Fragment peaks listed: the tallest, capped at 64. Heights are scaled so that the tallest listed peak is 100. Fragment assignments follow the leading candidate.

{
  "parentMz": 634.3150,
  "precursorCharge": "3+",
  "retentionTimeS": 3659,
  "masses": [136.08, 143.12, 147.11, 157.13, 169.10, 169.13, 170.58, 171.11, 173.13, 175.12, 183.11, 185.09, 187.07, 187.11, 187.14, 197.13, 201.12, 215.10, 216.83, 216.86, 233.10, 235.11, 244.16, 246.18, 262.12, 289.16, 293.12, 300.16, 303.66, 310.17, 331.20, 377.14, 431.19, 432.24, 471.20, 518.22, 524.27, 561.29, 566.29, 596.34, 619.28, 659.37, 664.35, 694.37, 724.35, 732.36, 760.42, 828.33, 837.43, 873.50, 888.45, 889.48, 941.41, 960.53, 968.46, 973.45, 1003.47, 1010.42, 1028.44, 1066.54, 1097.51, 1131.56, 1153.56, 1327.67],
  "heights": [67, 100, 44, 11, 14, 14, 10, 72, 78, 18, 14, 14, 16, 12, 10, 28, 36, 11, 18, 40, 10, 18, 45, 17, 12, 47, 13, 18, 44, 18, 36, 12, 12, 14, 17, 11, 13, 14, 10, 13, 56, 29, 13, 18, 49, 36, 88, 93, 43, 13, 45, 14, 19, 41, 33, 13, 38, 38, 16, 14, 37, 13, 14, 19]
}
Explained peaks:
147.11 → y1 +K
244.16 → y2 +P
331.20 → y3 +S
659.37 → y6 +TQV
760.42 → y7 +T
873.50 → y8 +L
960.53 → y9 +S
471.20 → b4
828.33 → b8
941.41 → b9 +I
1028.44 → b10 +S
1010.42 → b10-H2O
235.11 → a2
Possible sequences: {"DFAHANDGISLTTQVSPK": "almost certain"}
Mods: none; Chemical formula: C82H129N23O29; Precursor error: -5.0 ppm; Bonds covered: 9 of 17; From protein: Formate acetyltransferase (pfl, Q59934); Neutral mass: 1899.923 Da; Cleavage: one end was not made by the enzyme; Order taken from the database: D1-H4, A5-G8, T13-V15

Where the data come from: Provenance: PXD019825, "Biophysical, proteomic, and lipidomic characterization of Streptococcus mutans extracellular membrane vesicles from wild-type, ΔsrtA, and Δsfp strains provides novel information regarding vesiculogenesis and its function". The sample derives from Streptococcus mutans serotype C. The sample: material: cytoplasmic membrane; medium: Terleckyj defined medium; genotype: wild type. For digestion, trypsin was used. Recorded on Q Exactive HF.